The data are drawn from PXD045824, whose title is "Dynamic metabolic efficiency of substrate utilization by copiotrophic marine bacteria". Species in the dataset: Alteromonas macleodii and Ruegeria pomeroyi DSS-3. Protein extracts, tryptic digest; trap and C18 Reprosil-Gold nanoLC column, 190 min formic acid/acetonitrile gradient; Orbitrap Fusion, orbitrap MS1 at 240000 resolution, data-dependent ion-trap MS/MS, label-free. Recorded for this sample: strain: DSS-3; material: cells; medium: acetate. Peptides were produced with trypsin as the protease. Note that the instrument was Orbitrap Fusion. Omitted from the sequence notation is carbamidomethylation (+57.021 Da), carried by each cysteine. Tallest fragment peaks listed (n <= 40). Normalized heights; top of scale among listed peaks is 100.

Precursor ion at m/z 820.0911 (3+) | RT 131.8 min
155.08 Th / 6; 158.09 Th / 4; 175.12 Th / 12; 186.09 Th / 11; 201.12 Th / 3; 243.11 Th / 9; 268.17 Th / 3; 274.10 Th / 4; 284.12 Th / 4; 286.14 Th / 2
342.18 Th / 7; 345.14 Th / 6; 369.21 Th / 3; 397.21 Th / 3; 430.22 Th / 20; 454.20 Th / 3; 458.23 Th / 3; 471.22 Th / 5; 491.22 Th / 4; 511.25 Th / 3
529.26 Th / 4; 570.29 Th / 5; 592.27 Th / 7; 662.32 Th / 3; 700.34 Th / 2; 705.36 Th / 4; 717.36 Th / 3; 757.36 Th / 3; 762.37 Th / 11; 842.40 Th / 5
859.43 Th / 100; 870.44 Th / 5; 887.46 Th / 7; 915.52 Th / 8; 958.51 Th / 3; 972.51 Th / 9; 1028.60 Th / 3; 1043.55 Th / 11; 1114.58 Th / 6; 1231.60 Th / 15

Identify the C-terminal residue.
The residue is arginine (R).

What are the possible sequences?
NAGVEVFGIATGDLAALPGITNSDR - 99%

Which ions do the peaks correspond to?
175.12 y1+; 491.22 y4+; 592.27 y5+; 705.36 y6+; 762.37 y7+; 859.43 y8+; 430.22 y8++; 972.51 y9+; 1043.55 y10+; 1114.58 y11+; 186.09 b2+; 243.11 b3+; 342.18 b4+; 471.22 b5+; 570.29 b6+; 717.36 b7+; 887.46 b9+; 958.51 b10+; 1231.60 b13+; 842.40 y8-NH3+; 454.20 b5-NH3+; 700.34 b7-NH3+; 757.36 b8-NH3+; 870.44 b9-NH3+; 158.09 a2+; 155.08 PG internal; 268.17 LPG internal; 274.10 TGD internal; 286.14 GVE internal; 345.14 ATGD internal; 369.21 PGIT internal

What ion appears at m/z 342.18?
The ion b4+ accounts for m/z 342.18: the first 4 residues (NAGV), charge 1+.

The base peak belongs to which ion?
For m/z 859.43, the assignment is y8+: the last 8 residues (PGITNSDR), charge 1+.

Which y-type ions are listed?
y1, y4, y5, y6, y7, y8, y9, y10 and y11.